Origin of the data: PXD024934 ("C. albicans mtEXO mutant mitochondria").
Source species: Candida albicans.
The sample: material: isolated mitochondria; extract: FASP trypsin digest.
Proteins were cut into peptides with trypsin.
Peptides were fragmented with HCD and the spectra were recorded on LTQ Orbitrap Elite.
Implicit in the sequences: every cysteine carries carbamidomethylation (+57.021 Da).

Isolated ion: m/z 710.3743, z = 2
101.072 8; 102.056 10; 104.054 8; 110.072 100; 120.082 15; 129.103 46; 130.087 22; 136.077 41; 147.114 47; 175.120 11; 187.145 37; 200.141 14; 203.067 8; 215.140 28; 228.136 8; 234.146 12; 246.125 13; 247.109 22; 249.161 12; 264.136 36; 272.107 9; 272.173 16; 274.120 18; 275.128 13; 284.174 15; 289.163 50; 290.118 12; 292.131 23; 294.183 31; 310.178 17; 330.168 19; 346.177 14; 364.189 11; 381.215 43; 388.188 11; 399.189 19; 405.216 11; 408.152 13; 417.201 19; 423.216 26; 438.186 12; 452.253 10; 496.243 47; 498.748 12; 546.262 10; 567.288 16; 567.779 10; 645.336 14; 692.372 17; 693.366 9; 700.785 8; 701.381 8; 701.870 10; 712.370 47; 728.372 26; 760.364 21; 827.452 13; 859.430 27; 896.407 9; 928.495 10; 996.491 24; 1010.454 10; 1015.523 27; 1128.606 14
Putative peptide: QYISTVSASQAHK
Confidence in the match: 0.90
Modifications: none; Calculated monoisotopic mass: 1418.7154 Da; Precursor error: +13.1 ppm; Share of listed intensity explained: 38%; Protein's organism: Candida albicans; Neutral mass: 1418.734 Da
Peak annotations: 101.072 a1, 110.072 H immonium, 129.103 y1-18, 130.087 y1-17, 136.077 Y immonium, 147.114 y1, 264.136 a2, 274.120 b2-18, 284.174 y2, 292.131 b2, 346.177 int. YIS-18, 364.189 int. YIS, 388.188 b3-17, 405.216 b3, 692.372 b6, 728.372 y7, 928.495 y9, 1015.523 y10, 1128.606 y11
Likely also present: VWHHVDVAADNR [z=2] - 175.120 y1, 289.163 y2, 423.216 b3, 645.336 y6, 760.364 y7, 859.430 y8, 996.491 y9